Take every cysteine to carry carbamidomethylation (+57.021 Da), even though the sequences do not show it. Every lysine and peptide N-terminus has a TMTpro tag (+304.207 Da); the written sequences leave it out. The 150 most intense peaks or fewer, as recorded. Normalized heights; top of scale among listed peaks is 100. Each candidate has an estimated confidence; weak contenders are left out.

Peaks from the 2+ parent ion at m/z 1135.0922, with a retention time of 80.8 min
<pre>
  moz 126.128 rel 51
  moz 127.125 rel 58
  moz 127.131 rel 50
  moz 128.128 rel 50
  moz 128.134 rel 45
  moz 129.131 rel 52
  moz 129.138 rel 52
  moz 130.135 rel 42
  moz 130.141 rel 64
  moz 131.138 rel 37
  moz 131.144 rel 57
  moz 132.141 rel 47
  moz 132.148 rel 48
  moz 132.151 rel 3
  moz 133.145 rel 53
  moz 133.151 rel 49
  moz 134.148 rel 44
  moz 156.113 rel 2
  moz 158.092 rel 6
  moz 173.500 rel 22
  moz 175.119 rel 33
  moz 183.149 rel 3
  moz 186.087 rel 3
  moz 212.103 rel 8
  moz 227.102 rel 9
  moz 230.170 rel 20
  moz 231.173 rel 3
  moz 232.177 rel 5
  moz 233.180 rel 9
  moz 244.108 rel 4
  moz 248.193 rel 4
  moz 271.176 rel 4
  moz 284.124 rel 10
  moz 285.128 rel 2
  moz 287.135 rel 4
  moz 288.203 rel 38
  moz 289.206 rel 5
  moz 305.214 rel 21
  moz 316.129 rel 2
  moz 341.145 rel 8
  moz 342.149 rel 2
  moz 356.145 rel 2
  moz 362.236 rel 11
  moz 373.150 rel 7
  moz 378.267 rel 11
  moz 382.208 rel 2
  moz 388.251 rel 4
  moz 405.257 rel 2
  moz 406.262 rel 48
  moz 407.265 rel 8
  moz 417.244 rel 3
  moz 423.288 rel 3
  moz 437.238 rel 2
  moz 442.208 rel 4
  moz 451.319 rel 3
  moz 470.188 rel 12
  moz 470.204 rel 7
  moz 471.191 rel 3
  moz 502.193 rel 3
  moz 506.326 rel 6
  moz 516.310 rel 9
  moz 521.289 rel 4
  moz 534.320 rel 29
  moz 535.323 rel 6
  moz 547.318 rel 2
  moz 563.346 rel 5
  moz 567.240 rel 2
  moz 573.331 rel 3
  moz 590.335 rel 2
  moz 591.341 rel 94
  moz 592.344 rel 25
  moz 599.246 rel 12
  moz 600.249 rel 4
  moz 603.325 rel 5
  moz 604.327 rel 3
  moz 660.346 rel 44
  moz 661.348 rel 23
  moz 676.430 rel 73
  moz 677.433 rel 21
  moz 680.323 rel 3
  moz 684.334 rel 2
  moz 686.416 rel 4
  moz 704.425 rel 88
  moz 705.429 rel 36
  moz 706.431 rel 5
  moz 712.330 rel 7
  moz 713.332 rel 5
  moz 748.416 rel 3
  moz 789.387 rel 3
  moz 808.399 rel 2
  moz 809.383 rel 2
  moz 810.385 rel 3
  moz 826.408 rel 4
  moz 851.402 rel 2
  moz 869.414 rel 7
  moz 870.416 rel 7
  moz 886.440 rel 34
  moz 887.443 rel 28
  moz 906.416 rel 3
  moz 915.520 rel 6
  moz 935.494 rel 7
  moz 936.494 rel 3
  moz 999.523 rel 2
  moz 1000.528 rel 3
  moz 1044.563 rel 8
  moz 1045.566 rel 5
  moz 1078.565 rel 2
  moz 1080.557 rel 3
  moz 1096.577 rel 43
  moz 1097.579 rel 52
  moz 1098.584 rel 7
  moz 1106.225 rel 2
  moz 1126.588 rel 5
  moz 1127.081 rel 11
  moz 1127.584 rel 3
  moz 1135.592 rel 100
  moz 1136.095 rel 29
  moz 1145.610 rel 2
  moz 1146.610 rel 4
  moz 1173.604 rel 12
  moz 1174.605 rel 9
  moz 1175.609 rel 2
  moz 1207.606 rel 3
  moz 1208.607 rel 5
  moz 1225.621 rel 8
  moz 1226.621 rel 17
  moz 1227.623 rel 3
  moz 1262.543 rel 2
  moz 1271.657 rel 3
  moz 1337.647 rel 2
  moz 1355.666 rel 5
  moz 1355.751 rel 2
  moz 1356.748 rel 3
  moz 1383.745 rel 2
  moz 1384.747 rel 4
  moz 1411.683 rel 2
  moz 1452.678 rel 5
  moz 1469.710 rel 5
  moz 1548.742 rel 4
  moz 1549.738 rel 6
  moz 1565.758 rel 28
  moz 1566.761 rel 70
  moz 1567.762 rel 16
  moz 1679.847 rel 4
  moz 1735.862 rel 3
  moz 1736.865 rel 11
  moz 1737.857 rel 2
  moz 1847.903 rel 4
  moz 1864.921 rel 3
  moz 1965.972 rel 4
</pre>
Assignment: TQGLPNEEPLPEGWEIR (99%)
Mods: only the fixed ones; Monoisotopic mass: 2268.1711 Da; Precursor mass error: -0.6 ppm; Share of listed intensity explained: 81%; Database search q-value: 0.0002; Precursor neutral mass: 2268.170 Da
Fragment ions: 591.341 is b(3), 704.425 is b(4), 676.430 is a(4), 130.141 is reporter, 127.125 is reporter, 131.144 is reporter, 133.145 is reporter, 129.138 is reporter, 129.131 is reporter, 1097.579 is y(9) M+1, 126.128 is reporter, 127.131 is reporter, 128.128 is reporter, 133.151 is reporter, 132.148 is reporter, 406.262 is b(1), 132.141 is reporter, 128.134 is reporter, 660.346 is y(5), 134.148 is reporter, 1096.577 is y(9), 130.135 is reporter, 288.203 is y(2), 131.138 is reporter, 705.429 is b(4) M+1, 886.440 is y(7), 175.119 is y(1), 534.320 is b(2), 887.443 is y(7) M+1, 1565.758 is y(13), 592.344 is b(3) M+1, 661.348 is y(5) M+1, 677.433 is a(4) M+1, 305.214 is whole tag, 470.188 is internal-PNEE, 599.246 is internal-PEGWE, 1173.604 is b(8), 1127.081 is parent-NH3^2 M+1, 378.267 is a(1), 284.124 is internal-PEG, 516.310 is b(2)-H2O, 1174.605 is b(8) M+1, 227.102 is internal-EP, 1225.621 is y(10), 341.145 is internal-PNE, 1044.563 is b(7), 212.103 is internal-PN, 407.265 is b(1) M+1, 869.414 is y(7)-NH3, 1098.584 is y(9) M+2, 870.416 is y(7)-NH3 M+1, 373.150 is internal-EGW, 712.330 is internal-PEGWEI, 470.204 is internal-PEGW, 506.326 is a(2), 535.323 is b(2) M+1, 158.092 is y(1)-NH3, 1549.738 is y(13)-NH3 M+1, 915.520 is b(6), 713.332 is internal-PEGWEI M+1, 563.346 is a(3), 603.325 is y(4), 1045.566 is b(7) M+1, 706.431 is b(4) M+2, 289.206 is y(2) M+1, 1126.588 is parent-NH3^2, 1208.607 is y(10)-H2O M+1, 271.176 is y(2)-NH3, 686.416 is b(4)-H2O, 600.249 is internal-PEGWE M+1, 1548.742 is y(13)-NH3, 244.108 is internal-GW, 471.191 is internal-PNEE M+1, 1127.584 is parent-NH3^2 M+2, 573.331 is b(3)-H2O, 1207.606 is y(10)-H2O, 1735.862 is y(15), 680.323 is internal-PNEEPL, 186.087 is internal-QG, 417.244 is y(3), 789.387 is y(6), 502.193 is internal-EGWE, 132.151 is reporter, 1356.748 is a(10) M+1, 604.327 is y(4) M+1, 356.145 is internal-EEP, 285.128 is internal-PEG M+1, 342.149 is internal-PNE M+1, 1145.610 is a(8), 316.129 is internal-WE, 437.238 is internal-EPLP, 382.208 is internal-GLPN, 1383.745 is b(10), 567.240 is internal-PNEEP, 999.523 is y(8), 1078.565 is y(9)-H2O, 1337.647 is y(11)-NH3, 1175.609 is b(8) M+2, 1355.751 is a(10)

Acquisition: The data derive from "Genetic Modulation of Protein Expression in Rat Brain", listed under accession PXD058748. Species: Rattus norvegicus. The sample: material: whole brain. The enzyme used for digestion was trypsin. Setup: Orbitrap Fusion, HCD.